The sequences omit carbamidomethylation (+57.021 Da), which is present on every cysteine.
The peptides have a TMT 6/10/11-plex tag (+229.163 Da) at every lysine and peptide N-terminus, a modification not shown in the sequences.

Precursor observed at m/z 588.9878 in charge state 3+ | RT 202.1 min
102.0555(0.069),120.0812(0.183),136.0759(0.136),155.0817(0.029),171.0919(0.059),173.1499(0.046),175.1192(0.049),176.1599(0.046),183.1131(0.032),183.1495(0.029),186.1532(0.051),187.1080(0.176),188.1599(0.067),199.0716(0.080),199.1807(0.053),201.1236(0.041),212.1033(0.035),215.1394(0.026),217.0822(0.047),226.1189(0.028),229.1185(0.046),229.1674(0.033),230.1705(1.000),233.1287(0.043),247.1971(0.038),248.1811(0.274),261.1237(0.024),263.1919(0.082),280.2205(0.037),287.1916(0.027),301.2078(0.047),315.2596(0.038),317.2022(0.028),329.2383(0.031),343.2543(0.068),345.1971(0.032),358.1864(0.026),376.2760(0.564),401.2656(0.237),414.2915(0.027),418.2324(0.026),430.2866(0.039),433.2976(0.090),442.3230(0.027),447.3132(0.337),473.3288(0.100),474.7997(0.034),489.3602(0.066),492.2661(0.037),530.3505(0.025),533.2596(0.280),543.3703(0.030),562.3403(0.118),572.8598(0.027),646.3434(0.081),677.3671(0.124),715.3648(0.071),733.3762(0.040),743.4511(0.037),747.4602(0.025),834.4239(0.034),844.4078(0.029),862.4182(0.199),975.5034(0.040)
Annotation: {"y1 +K": 376.2760, "y2 +A": 447.3132, "y3 +D": 562.3403, "y4 +D": 677.3671, "b1 +G": 287.1916, "b2 +M": 418.2324, "b3 +D": 533.2596, "b4 +I": 646.3434, "b5 +S": 733.3762, "b6 +E": 862.4182, "b7 +L": 975.5034, "y2-NH3": 430.2866, "b5-H2O": 715.3648, "b6-H2O": 844.4078, "a6": 834.4239, "Imm-E": 102.0555, "cleaved tag": 230.1705}
Top hit: GMDISELIDDAK
Confidence: 99%
Modifications: only the fixed ones
Molecular formula: C70[13C]8H131N15[15N]2O26S
Precursor mass error: +2.0 ppm
Matched intensity: 52%
Bond coverage: 11 of 11
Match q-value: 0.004
Specificity: one end was not made by the enzyme

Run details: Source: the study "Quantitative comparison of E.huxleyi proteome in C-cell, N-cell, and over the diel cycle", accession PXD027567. Species: Emiliania huxleyi. Protease: trypsin. Mass spectrometer Q Exactive HF, fragmentation HCD.